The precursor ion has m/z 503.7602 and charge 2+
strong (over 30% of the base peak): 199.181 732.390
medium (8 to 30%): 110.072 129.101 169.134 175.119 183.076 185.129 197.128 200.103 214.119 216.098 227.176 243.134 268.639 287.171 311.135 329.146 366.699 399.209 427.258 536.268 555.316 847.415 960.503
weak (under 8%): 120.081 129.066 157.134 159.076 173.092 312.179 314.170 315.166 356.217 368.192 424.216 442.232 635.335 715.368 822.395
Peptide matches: unidentified
Measured neutral mass: 1005.506 Da

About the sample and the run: The biological source of the sample is Homo sapiens. Proteins were cut into peptides with trypsin. The instrument was Q Exactive HF, and the fragmentation method was HCD.